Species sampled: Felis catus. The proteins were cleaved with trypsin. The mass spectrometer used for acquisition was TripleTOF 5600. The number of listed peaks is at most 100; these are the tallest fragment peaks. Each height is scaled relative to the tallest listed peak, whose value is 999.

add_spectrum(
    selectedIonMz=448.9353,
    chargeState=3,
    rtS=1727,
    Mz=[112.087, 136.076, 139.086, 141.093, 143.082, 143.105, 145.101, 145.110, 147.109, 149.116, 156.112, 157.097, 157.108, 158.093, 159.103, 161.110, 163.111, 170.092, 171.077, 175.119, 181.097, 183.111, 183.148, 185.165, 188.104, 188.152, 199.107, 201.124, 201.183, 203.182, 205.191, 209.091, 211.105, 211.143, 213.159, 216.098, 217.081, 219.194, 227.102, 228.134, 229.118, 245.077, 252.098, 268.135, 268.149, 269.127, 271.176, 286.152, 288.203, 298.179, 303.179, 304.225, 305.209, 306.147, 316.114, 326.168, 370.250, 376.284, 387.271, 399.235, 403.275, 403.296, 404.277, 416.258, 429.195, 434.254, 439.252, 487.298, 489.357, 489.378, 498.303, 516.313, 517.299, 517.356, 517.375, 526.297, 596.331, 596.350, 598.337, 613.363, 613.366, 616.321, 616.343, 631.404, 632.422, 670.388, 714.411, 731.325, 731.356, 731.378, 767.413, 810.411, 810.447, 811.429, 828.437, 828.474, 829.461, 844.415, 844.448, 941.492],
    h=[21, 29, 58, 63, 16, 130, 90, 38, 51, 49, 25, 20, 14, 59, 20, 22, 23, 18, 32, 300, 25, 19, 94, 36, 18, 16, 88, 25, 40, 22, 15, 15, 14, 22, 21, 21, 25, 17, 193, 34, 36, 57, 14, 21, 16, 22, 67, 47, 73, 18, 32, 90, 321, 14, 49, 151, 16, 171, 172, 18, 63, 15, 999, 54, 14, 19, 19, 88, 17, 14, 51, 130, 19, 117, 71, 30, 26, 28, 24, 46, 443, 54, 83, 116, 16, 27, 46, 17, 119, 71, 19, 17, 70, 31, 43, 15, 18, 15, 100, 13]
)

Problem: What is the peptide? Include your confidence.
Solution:
1. (itraq8)-VINTPEVLR [probable, 90%]

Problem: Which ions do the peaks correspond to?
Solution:
y1: 175.119
y2: 288.203
y3: 387.271
y4: 516.313
y5: 613.366
y6: 714.411
b1: 404.277
b2: 517.356
b3: 631.404
y1-H2O: 157.108
y1-NH3: 158.093
y2-NH3: 271.176
y3-NH3: 370.250
y4-H2O: 498.303
y5-NH3: 596.331
y5-H2O 2+: 298.179
y7-H2O: 810.447
y7-NH3: 811.429
a1: 376.284
TP-H2O internal: 181.097
VL-CO internal: 185.165
NT-CO internal: 188.104
TP internal: 199.107
EV-CO internal: 201.124
PE-H2O internal: 209.091
EV-H2O internal: 211.105
VL internal: 213.159
NT internal: 216.098
PE internal: 227.102
IN internal: 228.134
EV internal: 229.118
PEV internal: 326.168
PEVL internal: 439.252
imm. R-NH3: 112.087
whole tag: 305.209